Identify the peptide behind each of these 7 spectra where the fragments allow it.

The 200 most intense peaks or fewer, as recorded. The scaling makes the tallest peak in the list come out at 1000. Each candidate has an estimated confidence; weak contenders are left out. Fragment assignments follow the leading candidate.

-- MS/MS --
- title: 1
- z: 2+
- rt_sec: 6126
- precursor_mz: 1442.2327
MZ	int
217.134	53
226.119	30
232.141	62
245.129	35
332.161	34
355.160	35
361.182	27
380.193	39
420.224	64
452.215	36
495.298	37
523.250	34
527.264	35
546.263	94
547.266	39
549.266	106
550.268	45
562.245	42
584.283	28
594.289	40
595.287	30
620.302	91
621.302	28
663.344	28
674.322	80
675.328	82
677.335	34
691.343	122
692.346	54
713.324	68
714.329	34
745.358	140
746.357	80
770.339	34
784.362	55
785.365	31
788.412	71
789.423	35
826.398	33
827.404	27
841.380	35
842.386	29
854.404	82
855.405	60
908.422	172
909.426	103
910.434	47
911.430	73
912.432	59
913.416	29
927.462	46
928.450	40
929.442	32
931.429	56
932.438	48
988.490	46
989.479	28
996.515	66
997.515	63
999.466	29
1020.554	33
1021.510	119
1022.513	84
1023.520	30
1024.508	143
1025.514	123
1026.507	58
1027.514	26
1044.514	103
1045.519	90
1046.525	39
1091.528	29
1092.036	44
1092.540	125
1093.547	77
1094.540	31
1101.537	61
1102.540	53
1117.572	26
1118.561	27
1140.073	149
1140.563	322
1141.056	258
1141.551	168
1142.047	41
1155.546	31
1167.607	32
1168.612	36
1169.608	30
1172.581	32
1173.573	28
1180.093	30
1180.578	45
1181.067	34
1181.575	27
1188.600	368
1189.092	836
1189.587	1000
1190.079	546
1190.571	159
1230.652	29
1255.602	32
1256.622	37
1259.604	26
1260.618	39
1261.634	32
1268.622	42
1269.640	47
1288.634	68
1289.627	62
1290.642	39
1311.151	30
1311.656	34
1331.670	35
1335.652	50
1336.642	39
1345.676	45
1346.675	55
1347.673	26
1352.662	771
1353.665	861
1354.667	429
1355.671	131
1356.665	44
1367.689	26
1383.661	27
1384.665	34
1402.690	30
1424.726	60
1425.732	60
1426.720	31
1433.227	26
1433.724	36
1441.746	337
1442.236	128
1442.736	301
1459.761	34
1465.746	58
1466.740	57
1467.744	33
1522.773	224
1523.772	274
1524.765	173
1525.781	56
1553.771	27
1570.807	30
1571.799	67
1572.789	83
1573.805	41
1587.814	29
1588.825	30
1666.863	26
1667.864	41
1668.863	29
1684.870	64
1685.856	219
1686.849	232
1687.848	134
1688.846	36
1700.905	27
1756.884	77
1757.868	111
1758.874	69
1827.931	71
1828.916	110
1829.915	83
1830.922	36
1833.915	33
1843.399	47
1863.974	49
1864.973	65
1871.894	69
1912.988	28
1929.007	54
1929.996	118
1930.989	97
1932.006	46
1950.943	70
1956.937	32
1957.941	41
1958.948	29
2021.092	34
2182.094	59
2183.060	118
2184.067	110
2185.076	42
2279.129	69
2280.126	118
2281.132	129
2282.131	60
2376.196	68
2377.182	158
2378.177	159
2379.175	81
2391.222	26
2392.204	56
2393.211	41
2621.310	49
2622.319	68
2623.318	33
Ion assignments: 562.245 -> y5; 675.328 -> y6; 788.412 -> y7; 1117.572 -> y10; 1230.652 -> y11; 1459.761 -> y13; 1587.814 -> y14; 1700.905 -> y15; 1863.974 -> y16; 2376.196 -> y21; 1188.600 -> y21^2+; 620.302 -> b5; 1570.807 -> y14-NH3; 1180.093 -> y21-NH3^2+; 1433.227 -> prec-NH3^2+; 621.302 -> b5 isotope; 789.423 -> y7 isotope; 1189.092 -> y21^2+ isotope; 1189.587 -> y21^2+ 2nd isotope; 1190.079 -> y21^2+ 3rd isotope; 1433.724 -> prec-NH3^2+ isotope; 1571.799 -> y14-NH3 isotope; 1588.825 -> y14 isotope; 1864.973 -> y16 isotope; 2377.182 -> y21 isotope; 2378.177 -> y21 2nd isotope; 2379.175 -> y21 3rd isotope
Suggested sequence: YLDDLNEGVYIQQTLETVLLNEDGK at M+1, probability 30%
Precursor neutral mass: 2882.451 Da (M+1 peak)

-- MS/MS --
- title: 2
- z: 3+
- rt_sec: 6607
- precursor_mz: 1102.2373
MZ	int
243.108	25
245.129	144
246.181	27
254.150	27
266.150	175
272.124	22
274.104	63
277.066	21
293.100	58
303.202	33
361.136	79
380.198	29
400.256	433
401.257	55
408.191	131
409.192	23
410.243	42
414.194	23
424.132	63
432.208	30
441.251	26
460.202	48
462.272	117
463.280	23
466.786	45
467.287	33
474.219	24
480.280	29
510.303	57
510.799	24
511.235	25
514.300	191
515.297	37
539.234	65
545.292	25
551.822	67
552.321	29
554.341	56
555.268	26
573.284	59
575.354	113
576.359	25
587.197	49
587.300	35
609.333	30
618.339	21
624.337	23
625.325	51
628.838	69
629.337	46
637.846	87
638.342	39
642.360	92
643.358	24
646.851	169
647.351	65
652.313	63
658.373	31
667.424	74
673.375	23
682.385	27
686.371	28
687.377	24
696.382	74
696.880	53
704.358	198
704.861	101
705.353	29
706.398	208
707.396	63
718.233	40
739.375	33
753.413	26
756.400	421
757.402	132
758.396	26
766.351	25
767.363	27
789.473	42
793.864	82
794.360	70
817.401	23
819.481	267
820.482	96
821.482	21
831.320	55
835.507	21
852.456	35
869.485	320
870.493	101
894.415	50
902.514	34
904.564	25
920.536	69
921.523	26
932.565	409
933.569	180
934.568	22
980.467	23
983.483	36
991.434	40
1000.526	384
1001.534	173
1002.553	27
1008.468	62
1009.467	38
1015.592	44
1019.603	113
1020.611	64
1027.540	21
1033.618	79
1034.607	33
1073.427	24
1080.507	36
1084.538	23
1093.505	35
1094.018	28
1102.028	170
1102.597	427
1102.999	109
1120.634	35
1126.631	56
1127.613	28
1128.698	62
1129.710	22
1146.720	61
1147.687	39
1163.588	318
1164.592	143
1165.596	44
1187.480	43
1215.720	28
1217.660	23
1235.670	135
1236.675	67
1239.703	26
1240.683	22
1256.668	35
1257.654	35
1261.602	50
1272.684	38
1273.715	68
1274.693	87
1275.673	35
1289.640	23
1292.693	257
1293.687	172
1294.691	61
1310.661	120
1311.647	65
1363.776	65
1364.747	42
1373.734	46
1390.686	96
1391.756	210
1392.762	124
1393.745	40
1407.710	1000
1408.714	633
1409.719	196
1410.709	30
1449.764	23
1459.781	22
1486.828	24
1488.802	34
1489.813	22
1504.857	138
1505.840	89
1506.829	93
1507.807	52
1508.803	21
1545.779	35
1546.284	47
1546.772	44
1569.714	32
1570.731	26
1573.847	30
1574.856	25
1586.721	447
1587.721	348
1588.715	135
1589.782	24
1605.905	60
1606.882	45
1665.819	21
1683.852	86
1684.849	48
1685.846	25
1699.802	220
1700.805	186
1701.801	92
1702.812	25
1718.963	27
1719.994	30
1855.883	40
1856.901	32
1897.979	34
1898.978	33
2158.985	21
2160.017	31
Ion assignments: 246.181 -> y2; 303.202 -> y3; 400.256 -> y4; 514.300 -> y5; 642.360 -> y6; 756.400 -> y7; 869.485 -> y8; 1000.526 -> y9; 1163.588 -> y10; 1310.661 -> y11; 1407.710 -> y12; 704.358 -> y12^2+; 480.280 -> b5; 625.325 -> y6-NH3; 739.375 -> y7-NH3; 852.456 -> y8-NH3; 1390.686 -> y12-NH3; 462.272 -> b5-H2O; 254.150 -> internal PGV; 266.150 -> internal PPA; 272.124 -> internal DGV; 274.104 -> internal TDG; 361.136 -> internal STDG; 408.191 -> internal PFY; 539.234 -> internal PFYM; 555.268 -> internal FYMI; 575.354 -> internal PPAPVL; 652.313 -> internal PFYMI; 401.257 -> y4 isotope; 409.192 -> internal PFY isotope; 576.359 -> internal PPAPVL isotope; 643.358 -> y6 isotope; 704.861 -> y12^2+ isotope; 757.402 -> y7 isotope; 870.493 -> y8 isotope; 1001.534 -> y9 isotope; 1164.592 -> y10 isotope; 1165.596 -> y10 2nd isotope; 1408.714 -> y12 isotope; 1409.719 -> y12 2nd isotope
Suggested sequence: TLPPAPVLM[Oxidation]LLSTDGVLC[Carbamidomethyl]PFYMINQNPGVK at M+3, probability 70%; or TLPPAPVLMLLSTDGVLC[Carbamidomethyl]P[Oxidation]FYMINQNPGVK at M+3, probability 20%
Protein match: Nuclear pore complex protein Nup214 (NUP214, P35658)
Precursor neutral mass: 3303.690 Da (M+3 peak)

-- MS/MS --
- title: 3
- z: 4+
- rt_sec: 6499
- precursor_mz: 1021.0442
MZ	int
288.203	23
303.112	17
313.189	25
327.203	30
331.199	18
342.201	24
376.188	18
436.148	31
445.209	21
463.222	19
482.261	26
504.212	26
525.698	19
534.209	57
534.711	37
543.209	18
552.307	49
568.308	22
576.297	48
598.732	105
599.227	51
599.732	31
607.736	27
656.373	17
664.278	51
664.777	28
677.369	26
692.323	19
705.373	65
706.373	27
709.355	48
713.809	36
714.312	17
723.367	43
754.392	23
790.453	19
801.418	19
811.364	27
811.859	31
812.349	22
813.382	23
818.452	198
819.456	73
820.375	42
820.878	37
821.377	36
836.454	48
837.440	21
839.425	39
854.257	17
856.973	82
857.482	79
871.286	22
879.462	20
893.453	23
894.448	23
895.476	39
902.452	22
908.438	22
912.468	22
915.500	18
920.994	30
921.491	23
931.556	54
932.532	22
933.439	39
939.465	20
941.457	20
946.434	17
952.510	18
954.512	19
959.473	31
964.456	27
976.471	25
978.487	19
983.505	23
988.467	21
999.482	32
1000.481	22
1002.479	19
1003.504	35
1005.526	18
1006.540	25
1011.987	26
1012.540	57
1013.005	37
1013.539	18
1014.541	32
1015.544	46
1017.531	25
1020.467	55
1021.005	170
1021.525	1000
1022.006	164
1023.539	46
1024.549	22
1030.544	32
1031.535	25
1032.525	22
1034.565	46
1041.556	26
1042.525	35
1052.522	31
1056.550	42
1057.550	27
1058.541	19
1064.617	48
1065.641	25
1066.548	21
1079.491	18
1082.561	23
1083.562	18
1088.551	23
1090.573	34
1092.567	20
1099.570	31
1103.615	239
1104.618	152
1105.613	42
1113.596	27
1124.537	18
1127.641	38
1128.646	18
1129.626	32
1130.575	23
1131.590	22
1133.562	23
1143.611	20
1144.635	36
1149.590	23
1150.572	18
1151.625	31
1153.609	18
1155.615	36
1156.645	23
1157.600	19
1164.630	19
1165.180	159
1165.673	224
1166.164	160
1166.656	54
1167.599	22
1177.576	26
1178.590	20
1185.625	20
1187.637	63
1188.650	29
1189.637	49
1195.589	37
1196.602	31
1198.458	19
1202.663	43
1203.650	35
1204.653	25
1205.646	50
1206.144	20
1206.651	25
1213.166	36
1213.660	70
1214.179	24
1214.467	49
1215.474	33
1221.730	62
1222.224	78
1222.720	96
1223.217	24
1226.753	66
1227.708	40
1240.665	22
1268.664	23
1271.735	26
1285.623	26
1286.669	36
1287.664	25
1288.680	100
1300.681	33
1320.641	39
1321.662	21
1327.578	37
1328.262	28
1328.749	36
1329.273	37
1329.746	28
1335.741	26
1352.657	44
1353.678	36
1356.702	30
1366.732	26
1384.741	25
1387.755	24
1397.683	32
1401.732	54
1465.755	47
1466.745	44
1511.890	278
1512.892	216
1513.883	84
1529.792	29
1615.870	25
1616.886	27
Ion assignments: 376.188 -> y3; 576.297 -> y5; 723.367 -> y6; 836.454 -> y7; 1006.540 -> y9; 1103.615 -> y10; 552.307 -> y10^2+; 1202.663 -> y11; 1511.890 -> y14; 1165.180 -> y22^2+; 1221.730 -> y23^2+; 1328.262 -> y25^2+; 303.112 -> b2; 871.286 -> b6; 1214.467 -> b9; 1285.623 -> b22^2+; 818.452 -> y7-H2O; 1156.645 -> y22-NH3^2+; 854.257 -> b6-NH3; 1529.792 -> b27-NH3^2+; 313.189 -> internal VNV; 327.203 -> internal LVN; 342.201 -> internal ELV; 568.308 -> internal PGALTQ; 819.456 -> y7-H2O isotope; 1104.618 -> y10 isotope; 1105.613 -> y10 2nd isotope; 1165.673 -> y22^2+ isotope; 1166.164 -> y22^2+ 2nd isotope; 1166.656 -> y22^2+ 3rd isotope; 1215.474 -> b9 isotope; 1222.224 -> y23^2+ isotope; 1222.720 -> y23^2+ 2nd isotope; 1223.217 -> y23^2+ 3rd isotope; 1512.892 -> y14 isotope; 1513.883 -> y14 2nd isotope
Suggested sequence: QC[Propionamide]C[Carbamidomethyl]FNM[Oxidation]LTELVNVLPGALTQHIPVLVPGIIFSLNDK, probability 35%
Precursor neutral mass: 4080.148 Da

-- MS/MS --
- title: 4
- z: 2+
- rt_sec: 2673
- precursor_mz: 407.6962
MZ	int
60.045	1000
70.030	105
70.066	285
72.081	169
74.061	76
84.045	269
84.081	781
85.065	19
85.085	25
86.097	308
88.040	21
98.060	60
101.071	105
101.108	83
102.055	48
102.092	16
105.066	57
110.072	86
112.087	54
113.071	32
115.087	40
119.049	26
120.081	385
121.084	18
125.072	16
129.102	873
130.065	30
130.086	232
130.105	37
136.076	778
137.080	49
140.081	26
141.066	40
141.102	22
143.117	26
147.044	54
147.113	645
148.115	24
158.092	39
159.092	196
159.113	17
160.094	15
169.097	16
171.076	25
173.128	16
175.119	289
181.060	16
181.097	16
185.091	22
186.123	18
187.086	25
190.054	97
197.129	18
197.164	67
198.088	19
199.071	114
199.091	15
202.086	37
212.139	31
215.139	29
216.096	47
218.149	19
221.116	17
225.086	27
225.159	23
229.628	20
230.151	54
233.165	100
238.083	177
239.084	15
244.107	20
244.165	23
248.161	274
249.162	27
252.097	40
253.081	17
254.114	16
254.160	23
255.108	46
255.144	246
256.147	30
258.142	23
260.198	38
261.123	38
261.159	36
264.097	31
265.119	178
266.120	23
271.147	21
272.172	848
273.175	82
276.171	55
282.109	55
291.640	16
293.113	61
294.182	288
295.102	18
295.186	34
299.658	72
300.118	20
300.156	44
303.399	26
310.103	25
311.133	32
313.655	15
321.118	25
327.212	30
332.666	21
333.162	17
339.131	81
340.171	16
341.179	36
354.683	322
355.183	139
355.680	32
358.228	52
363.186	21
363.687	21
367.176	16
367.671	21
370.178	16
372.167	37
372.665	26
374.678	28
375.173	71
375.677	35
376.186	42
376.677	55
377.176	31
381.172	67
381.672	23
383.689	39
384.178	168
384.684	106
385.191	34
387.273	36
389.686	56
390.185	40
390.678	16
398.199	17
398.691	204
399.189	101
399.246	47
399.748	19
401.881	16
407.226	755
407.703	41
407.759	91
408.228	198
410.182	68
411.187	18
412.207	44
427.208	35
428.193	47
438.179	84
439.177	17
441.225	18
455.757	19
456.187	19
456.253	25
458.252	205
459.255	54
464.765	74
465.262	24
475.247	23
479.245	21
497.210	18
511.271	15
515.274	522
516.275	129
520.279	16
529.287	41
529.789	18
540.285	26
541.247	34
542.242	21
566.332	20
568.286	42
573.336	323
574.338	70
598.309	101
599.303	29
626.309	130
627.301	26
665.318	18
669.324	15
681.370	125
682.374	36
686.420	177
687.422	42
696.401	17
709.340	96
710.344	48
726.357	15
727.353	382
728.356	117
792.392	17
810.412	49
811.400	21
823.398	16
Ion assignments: none
Suggested sequence: no reliable match
Precursor neutral mass: 813.378 Da

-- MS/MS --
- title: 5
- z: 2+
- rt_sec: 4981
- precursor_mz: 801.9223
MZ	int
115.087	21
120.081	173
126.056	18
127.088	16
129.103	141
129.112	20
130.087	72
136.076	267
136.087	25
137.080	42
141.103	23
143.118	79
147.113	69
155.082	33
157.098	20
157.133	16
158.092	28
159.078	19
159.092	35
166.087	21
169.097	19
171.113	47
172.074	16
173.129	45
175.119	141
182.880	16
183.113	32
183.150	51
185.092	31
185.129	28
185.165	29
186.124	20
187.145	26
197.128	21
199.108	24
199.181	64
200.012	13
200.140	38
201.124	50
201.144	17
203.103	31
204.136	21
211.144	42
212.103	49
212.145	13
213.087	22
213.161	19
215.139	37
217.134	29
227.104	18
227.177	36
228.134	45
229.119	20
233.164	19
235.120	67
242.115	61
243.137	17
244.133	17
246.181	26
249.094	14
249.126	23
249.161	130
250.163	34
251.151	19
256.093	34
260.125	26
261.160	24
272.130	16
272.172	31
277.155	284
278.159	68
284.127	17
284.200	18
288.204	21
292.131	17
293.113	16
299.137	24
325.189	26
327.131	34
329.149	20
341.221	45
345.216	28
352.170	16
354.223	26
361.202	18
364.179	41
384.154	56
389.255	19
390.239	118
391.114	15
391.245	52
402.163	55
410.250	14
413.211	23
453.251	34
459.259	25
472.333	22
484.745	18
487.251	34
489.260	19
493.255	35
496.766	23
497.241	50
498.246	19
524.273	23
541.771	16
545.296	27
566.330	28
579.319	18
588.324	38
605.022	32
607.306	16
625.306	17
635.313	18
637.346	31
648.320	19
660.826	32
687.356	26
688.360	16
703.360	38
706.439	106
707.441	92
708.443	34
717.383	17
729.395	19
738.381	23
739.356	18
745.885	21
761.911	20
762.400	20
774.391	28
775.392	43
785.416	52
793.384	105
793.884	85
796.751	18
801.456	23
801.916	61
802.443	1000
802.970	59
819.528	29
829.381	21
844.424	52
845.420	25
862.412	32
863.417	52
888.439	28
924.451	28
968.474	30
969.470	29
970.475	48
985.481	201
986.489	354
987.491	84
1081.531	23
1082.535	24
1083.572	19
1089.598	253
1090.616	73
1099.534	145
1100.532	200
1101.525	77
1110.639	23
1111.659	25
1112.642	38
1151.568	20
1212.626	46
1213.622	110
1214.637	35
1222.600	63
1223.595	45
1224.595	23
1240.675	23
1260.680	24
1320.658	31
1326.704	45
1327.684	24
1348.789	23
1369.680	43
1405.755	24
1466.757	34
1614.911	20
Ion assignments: 175.119 -> y1; 361.202 -> y2; 489.260 -> y3; 588.324 -> y4; 717.383 -> y5; 774.391 -> y6; 888.439 -> y7; 985.481 -> y8; 493.255 -> y8^2+; 1099.534 -> y9; 1212.626 -> y10; 277.155 -> b2; 390.239 -> b3; 158.092 -> y1-NH3; 968.474 -> y8-NH3; 1081.531 -> y9-H2O; 249.161 -> a2; 325.189 -> internal INP; 341.221 -> internal LIN; 129.112 -> immonium R; 136.076 -> immonium Y; 159.092 -> immonium W; 137.080 -> immonium Y isotope; 250.163 -> a2 isotope; 278.159 -> b2 isotope; 391.245 -> b3 isotope; 775.392 -> y6 isotope; 969.470 -> y8-NH3 isotope; 986.489 -> y8 isotope; 987.491 -> y8 2nd isotope; 1082.535 -> y9-H2O isotope; 1100.532 -> y9 isotope; 1213.622 -> y10 isotope
Suggested sequence: LYLINPNGEVQWR at M+1, probability 70%; or LYLIN[Deamidated]PNGEVQWR, probability 15%
Protein match: E3 ubiquitin-protein ligase TRIM56 (TRIM56, Q9BRZ2)
Precursor neutral mass: 1601.830 Da (M+1 peak)

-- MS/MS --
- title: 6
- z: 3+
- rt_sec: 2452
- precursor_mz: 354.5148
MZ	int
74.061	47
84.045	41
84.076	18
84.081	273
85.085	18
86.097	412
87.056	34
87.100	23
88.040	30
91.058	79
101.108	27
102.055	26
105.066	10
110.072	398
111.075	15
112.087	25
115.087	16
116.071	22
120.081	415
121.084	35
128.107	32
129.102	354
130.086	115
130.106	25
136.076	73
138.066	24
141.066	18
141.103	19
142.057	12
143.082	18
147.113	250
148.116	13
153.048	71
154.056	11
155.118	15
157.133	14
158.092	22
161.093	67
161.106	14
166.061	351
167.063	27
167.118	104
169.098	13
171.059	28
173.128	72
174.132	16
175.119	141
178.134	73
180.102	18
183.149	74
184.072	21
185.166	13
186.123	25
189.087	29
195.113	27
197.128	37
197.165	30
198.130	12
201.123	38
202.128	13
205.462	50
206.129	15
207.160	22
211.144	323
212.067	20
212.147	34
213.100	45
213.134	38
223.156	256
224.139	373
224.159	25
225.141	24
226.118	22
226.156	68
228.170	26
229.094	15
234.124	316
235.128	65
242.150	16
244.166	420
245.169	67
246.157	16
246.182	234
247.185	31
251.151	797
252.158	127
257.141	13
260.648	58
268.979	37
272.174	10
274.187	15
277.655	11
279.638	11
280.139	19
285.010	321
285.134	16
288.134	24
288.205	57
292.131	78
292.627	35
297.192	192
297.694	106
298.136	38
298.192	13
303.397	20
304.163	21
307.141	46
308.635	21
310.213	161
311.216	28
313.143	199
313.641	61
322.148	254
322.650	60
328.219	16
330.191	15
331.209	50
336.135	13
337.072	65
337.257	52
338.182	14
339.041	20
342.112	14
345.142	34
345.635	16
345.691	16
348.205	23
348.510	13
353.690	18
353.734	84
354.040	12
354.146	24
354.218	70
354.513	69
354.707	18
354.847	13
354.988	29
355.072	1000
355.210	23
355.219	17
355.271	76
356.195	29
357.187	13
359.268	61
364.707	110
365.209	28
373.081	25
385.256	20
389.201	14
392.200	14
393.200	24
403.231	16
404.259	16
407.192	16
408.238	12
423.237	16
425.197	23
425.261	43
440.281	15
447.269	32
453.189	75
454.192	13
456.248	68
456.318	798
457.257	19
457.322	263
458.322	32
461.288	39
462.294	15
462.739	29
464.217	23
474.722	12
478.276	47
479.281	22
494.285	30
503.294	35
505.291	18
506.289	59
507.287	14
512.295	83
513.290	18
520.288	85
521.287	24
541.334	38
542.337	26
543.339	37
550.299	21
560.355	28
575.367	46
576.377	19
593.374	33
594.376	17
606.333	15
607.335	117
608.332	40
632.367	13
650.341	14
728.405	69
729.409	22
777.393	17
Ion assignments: 175.119 -> y1; 288.205 -> y2; 425.261 -> y3; 213.134 -> y3^2+; 512.295 -> y4; 389.201 -> y7^2+; 462.739 -> y8^2+; 285.134 -> b2; 453.189 -> b4; 158.092 -> y1-NH3; 408.238 -> y3-NH3; 494.285 -> y4-H2O; 257.141 -> a2; 425.197 -> a4; 348.510 -> prec-H2O^3+; 354.513 -> prec^3+; 86.097 -> immonium L/I; 110.072 -> immonium H; 112.087 -> immonium R-NH3; 120.081 -> immonium F; 87.100 -> immonium L/I isotope; 111.075 -> immonium H isotope; 121.084 -> immonium F isotope; 354.847 -> prec^3+ isotope; 454.192 -> b4 isotope
Suggested sequence: HFN[Ammonia-loss]APSHIR, probability 50%
Precursor neutral mass: 1060.523 Da

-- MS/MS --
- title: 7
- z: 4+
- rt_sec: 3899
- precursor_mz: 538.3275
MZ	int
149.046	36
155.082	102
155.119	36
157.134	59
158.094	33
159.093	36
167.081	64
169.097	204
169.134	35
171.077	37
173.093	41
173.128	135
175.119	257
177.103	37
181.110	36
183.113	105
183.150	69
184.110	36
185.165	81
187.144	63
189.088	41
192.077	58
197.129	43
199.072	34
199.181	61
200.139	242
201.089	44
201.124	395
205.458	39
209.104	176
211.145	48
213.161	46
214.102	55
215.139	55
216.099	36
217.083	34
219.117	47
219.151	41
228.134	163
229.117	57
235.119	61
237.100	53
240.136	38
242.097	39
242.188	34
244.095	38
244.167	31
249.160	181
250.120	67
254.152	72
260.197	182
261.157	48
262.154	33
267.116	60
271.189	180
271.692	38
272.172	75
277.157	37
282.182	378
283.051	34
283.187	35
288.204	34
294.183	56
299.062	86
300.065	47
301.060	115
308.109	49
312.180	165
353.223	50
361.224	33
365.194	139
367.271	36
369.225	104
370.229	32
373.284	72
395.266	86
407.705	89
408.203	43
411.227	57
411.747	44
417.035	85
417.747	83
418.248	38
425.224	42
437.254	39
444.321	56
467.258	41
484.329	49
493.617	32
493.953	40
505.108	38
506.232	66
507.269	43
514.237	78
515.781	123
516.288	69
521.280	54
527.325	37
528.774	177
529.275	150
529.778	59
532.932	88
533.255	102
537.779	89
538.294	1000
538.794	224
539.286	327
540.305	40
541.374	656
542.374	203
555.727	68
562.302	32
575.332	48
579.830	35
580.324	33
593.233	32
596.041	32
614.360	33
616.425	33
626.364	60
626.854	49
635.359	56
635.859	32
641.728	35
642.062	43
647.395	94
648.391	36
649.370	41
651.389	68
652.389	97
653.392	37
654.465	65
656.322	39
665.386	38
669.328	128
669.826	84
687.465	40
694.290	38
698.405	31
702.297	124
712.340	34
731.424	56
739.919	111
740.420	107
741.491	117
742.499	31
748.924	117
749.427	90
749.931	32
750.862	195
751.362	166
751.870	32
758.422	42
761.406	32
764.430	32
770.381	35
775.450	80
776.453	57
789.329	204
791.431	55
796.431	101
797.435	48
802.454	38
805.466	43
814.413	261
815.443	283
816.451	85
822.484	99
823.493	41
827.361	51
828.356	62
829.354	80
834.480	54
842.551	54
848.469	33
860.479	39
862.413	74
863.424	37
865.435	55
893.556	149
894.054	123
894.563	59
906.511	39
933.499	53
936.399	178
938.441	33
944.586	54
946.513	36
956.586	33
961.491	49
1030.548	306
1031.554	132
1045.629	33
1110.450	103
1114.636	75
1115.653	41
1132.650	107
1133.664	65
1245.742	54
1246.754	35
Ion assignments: 260.197 -> y2; 373.284 -> y3; 187.144 -> y3^2+; 444.321 -> y4; 541.374 -> y5; 271.189 -> y5^2+; 654.465 -> y6; 741.491 -> y7; 842.551 -> y8; 893.556 -> y17^2+; 596.041 -> y17^3+; 641.728 -> y18^3+; 228.134 -> b2; 365.194 -> b3; 575.332 -> b5; 731.424 -> b6; 956.586 -> b8; 527.325 -> b9^2+; 748.924 -> b14^2+; 805.466 -> b15^2+; 242.188 -> y2-H2O; 739.919 -> b14-H2O^2+; 200.139 -> a2; 282.182 -> internal IPA; 395.266 -> internal IPAI; 271.692 -> y5^2+ isotope; 283.187 -> internal IPA isotope; 542.374 -> y5 isotope; 642.062 -> y18^3+ isotope; 740.420 -> b14-H2O^2+ isotope; 742.499 -> y7 isotope; 749.427 -> b14^2+ isotope; 749.931 -> b14^2+ 2nd isotope; 894.054 -> y17^2+ isotope; 894.563 -> y17^2+ 2nd isotope
Suggested sequence: [Carbamidomethyl]-VAHPIRPKPPSATSIPAILK, probability 40%; or VAH[Carbamidomethyl]PIRPKPPSATSIPAILK, probability 30%
Precursor neutral mass: 2149.281 Da

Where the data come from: Organism(s): Homo sapiens. Whole cell lysates pulled down with anti-Flag affinity gel; eluates run on SDS-PAGE, Coomassie-stained, all bands excised and in-gel digested; LC-MS/MS on Q Exactive HF; proteins searched against human UniProt at 1% FDR. The peptides come from proteins digested with trypsin. Spectra were acquired by HCD fragmentation; the instrument was Q Exactive HF.